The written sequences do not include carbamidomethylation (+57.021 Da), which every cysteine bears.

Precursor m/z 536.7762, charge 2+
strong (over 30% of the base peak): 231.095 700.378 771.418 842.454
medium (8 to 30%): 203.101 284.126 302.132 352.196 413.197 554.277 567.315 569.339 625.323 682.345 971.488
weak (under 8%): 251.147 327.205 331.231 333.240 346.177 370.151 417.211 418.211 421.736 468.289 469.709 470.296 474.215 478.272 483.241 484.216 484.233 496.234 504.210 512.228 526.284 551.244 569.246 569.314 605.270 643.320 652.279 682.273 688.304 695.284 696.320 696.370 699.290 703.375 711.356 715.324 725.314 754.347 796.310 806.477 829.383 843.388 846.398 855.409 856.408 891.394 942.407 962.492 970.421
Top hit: TEAAMTHLAK (prob. 99%)
Mods: none
Theoretical neutral mass: 1071.5383 Da
Explained intensity: 57%
Bonds covered: 8 of 9
Fragment annotation:
331.231  y3
468.289  y4
569.339  y5
700.378  y6
771.418  y7
842.454  y8
421.736  y8 2+
971.488  y9
231.095  b2
302.132  b3
504.210  b5
605.270  b6
855.409  b8
284.126  b3-H2O
203.101  a2
352.196  internal THL
370.151  internal MTH

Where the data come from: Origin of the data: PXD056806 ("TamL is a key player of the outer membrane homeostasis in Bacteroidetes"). Sample source (organism): Flavobacterium johnsoniae. Conditions of this sample: medium: CYE medium. enzyme=trypsin. Mass spectrometer used: timsTOF Pro.